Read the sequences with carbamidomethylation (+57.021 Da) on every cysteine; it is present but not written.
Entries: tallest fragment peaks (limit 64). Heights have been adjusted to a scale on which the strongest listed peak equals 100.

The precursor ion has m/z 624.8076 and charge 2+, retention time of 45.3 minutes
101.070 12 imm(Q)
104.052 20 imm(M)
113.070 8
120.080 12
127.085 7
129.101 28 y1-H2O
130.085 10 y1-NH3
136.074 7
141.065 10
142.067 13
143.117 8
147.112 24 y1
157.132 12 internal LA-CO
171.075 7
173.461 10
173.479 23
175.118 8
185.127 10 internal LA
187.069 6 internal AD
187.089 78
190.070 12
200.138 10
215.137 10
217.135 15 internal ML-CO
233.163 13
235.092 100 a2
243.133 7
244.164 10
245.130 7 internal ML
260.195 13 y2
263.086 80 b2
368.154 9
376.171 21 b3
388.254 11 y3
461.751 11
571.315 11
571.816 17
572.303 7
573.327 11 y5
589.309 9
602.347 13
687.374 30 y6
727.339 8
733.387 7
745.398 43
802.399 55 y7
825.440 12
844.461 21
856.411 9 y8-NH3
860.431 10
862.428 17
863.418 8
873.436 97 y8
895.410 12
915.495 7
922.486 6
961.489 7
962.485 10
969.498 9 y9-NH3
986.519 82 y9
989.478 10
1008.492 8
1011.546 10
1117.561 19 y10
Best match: MMLADNGQQLK 99%
Modifications: none
Molecular formula: C51H89N15O17S2
Monoisotopic mass: 1247.6002 Da
Error: +0.3 ppm
Cleavages seen: 9 of 10
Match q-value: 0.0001
Stretches of unproven order: G7-Q8

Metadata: The sample originates from Labeo rohita. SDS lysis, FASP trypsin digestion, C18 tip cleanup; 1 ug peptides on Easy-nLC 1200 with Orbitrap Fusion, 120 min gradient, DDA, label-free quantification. Digestion protease: trypsin. Which instrument and fragmentation? Orbitrap Fusion and HCD.